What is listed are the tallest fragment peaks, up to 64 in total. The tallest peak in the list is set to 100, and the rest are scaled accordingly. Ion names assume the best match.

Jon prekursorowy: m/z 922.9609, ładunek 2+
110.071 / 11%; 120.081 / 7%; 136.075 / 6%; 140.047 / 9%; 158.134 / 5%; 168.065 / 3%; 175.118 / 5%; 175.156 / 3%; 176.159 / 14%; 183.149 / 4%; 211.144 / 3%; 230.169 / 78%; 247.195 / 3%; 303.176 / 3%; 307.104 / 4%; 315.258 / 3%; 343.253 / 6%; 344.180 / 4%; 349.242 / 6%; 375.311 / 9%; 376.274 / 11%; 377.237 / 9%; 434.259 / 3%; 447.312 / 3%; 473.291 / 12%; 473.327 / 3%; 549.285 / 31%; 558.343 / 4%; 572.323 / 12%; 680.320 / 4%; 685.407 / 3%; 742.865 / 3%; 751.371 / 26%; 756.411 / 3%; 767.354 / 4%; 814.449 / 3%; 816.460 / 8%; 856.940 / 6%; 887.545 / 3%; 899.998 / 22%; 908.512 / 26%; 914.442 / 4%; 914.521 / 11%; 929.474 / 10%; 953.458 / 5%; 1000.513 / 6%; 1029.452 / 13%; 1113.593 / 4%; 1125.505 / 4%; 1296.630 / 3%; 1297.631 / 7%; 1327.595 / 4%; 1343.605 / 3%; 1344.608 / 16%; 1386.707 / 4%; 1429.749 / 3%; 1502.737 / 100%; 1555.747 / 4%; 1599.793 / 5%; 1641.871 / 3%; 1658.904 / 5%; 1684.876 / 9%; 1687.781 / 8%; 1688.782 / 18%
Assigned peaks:
344.180	y3 +PLD
816.460	y5 +K[TMT6plex]D
1296.630	y9
377.237	b1 +[TMT6plex]-F
434.259	b2 +G
549.285	b3 +D
680.320	b4 +M
767.354	b5 +S
1029.452	b7 +FD
1386.707	b8 +K[TMT6plex]
751.371	b9²⁺ +D
349.242	a1
120.081	imm(F)
230.169	whole tag
Peptide: [TMT6plex]-FGDMSFDK[TMT6plex]DPLD (99%)
Calculated monoisotopic mass: 1843.9068 Da; Matched intensity: 31%; Cleavages seen: 8 of 11; Taxon: Nematostella vectensis; Order not fixed by the main ion series: F6-D7, P10-D12

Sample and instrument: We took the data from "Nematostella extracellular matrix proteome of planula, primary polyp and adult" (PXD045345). Taxonomy: Nematostella vectensis. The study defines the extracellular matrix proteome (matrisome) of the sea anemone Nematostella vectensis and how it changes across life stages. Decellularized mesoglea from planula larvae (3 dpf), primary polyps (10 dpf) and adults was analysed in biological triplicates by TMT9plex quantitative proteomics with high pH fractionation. Experimental condition: material: decellularized mesoglea (extracellular matrix). Digestion: trypsin. Instrument: Q Exactive.